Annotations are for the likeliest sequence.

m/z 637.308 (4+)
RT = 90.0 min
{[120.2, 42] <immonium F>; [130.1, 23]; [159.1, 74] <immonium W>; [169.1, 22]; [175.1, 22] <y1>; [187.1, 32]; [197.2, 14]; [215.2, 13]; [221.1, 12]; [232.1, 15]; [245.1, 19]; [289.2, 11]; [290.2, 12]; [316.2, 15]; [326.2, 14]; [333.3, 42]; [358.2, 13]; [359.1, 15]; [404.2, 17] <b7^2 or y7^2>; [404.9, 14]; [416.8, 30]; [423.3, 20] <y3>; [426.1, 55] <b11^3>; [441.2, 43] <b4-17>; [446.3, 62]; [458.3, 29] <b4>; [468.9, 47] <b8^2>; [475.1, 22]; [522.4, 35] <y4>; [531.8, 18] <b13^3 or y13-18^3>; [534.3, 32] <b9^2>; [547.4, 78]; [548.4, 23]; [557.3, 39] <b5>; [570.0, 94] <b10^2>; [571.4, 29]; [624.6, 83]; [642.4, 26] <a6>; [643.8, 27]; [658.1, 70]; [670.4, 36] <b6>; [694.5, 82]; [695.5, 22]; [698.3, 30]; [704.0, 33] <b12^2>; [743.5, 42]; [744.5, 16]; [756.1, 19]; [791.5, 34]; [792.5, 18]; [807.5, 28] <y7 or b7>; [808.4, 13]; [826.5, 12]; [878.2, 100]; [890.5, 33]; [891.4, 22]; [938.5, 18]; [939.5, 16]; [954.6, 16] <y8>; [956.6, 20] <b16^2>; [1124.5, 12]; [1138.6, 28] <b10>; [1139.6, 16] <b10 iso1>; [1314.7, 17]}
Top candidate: RAETVLHEMAHMWFGDLVTM[Oxidation]R
Certainty: likely, 70%
Other contenders: RAETVLHEMAHM[Oxidation]WFGDLVTMR (long shot, 30%)
The doubt is over which residue is modified.
Source protein: Aminopeptidase N (MSMEI_4573, I7FI17)
Residues: 297-317
Species: Mycolicibacterium smegmatis
Precursor neutral mass: 2545.203 Da

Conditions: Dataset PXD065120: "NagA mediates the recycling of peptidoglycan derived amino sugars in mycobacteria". Origin (species): Mycolicibacterium smegmatis. The sample: material: whole cells; medium: Middlebrook 7H9; time: mid-exponential phase (OD600 0.8); genotype: wild type. The proteins had been digested by trypsin. Note that the instrument was Orbitrap Fusion. The fragment scans are low resolution (about ±0.5 m/z).